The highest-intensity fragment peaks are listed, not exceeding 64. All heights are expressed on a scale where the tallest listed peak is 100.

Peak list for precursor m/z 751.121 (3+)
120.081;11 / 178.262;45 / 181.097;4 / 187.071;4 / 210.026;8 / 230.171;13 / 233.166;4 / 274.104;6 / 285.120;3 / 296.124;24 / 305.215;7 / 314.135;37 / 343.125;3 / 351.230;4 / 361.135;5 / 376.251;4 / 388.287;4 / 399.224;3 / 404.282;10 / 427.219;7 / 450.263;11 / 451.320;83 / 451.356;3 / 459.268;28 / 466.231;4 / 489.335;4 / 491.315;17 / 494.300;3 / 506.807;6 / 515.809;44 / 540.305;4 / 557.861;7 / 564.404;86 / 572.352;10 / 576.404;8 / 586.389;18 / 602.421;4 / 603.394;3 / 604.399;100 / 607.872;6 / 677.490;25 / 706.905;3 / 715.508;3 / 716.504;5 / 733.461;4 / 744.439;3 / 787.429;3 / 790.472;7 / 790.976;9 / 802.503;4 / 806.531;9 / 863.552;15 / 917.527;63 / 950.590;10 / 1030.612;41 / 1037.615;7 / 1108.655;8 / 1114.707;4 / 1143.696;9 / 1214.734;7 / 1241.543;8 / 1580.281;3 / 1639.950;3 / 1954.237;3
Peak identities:
mz,ion
451.32,y1
564.40,y2
677.49,y3
806.53,y4
863.55,y5
950.59,y6
1037.62,y7
1108.66,y8
404.28,b1
491.32,b2
604.40,b3
802.50,b5
917.53,b6
1030.61,b7
1143.70,b8
1214.73,b9
586.39,b3-H2O
576.40,a3
187.07,internal GE
274.10,internal SGE
296.12,internal PTD-H2O
314.14,internal PTD
361.14,internal SSGE
399.22,internal SIPT
427.22,internal IPTD
540.31,internal PTDLI
305.22,cleaved tag
Peptide matches:
#1 [TMTpro]-VSIPTDLIASSGEIIK[TMTpro] (confidence 99%)
Share of listed intensity explained: 68%; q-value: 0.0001; Measured neutral mass: 2250.341 Da

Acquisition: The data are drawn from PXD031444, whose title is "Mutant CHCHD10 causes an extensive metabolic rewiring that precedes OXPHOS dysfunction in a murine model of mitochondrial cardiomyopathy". This sample is of Mus musculus origin. The proteins had been digested by trypsin. Acquired on Orbitrap Fusion Lumos with HCD.